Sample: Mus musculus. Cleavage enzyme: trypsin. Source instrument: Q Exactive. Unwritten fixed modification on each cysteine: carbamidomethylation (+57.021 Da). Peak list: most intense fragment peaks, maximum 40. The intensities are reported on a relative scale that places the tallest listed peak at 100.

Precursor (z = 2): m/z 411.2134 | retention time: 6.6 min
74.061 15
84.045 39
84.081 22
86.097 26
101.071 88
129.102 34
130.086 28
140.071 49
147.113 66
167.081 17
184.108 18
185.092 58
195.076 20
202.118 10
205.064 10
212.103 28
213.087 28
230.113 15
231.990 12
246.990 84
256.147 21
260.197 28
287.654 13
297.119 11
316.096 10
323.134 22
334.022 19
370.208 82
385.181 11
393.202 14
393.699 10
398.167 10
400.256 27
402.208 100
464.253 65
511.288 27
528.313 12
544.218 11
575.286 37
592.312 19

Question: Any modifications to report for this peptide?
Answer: Yes; oxidation on M5.

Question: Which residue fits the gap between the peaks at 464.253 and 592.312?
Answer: That is a gap of 128.059, so it matches glutamine (Q) (residue mass 128.059).

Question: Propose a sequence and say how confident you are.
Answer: QTQGM(ox)IK (99%)

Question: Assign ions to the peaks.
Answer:
147.113 → y1
260.197 → y2
464.253 → y4
592.312 → y5
230.113 → b2
129.102 → y1-H2O
130.086 → y1-NH3
400.256 → y4-CH4SO
528.313 → y5-CH4SO
575.286 → y5-NH3
212.103 → b2-H2O
213.087 → b2-NH3
398.167 → b4-NH3
544.218 → b5-H2O
101.071 → a1
202.118 → a2
402.208 → prec-H2O^2
205.064 → internal GM(ox)
74.061 → Imm-T
84.045 → Imm-Q-NH3
84.081 → Imm-K-NH3
86.097 → Imm-L/I

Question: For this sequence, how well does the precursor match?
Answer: The calculated m/z comes out at 411.2129, for an error of +1.2 ppm.

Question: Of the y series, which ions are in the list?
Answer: y1, y2, y4 and y5.